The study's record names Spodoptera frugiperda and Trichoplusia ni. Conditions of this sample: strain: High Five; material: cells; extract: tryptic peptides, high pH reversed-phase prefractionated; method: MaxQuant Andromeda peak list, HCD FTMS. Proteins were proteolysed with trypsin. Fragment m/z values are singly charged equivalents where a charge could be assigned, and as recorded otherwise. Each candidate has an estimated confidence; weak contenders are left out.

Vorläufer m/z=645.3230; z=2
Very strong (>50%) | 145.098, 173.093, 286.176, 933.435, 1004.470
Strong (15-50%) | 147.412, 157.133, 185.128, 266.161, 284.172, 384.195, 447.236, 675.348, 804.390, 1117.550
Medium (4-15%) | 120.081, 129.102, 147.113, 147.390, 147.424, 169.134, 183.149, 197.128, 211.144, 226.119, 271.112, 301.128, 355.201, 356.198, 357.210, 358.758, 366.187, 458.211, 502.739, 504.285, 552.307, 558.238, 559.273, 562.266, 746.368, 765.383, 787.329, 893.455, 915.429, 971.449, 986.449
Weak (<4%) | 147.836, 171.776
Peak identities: y1 = 147.11 | y2 = 284.17 | y3 = 447.24 | y4 = 562.27 | y5 = 675.35 | y6 = 804.39 | y7 = 933.44 | y8 = 1004.47 | y8^2 = 502.74 | y9 = 1117.55 | b2 = 173.09 | b3 = 286.18 | b4 = 357.21 | y1-H2O = 129.10 | y2-H2O = 266.16 | y7-H2O = 915.43 | y7-H2O^2 = 458.21 | a2 = 145.10 | int(AL-CO) = 157.13 | int(AL) = 185.13 | int(YH) = 301.13
ID: TALAEELDYHK
Probability correct: 0.99
Modified residues: none
Error: +1.2 ppm
Explained intensity: 78%
Bond coverage: 9 of 10
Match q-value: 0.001
Protein: Mitochondrial intermediate peptidase (LOC113502054, A0A7E5WEV8)
Protein positions: 673-683
Order not shown by the fragments: T1-A2